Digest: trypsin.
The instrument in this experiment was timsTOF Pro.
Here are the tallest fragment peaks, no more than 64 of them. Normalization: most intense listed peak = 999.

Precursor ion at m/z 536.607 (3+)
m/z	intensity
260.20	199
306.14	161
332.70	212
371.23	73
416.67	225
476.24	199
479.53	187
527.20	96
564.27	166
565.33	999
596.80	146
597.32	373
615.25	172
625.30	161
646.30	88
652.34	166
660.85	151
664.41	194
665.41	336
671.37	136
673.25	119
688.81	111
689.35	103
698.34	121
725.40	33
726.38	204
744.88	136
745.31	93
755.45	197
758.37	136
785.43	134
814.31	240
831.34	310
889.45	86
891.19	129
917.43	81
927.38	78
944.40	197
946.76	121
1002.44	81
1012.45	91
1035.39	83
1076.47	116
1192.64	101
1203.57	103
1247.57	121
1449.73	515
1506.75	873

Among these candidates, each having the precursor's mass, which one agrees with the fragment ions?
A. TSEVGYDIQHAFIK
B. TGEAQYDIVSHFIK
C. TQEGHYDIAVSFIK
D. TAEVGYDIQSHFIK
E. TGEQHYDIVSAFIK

E, namely TGEQHYDIVSAFIK.

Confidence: very high
Peak labels:
ion	m/z
y2	260.20
y6++	332.70
int(IVSA)	371.23
y5	565.33
y11-NH3++	652.34
y11++	660.85
y6	664.41
y13-H2O++	744.88
b7-NH3	814.31
b7	831.34
b8-NH3	927.38
b8	944.40
y10	1192.64
y12	1449.73
y13	1506.75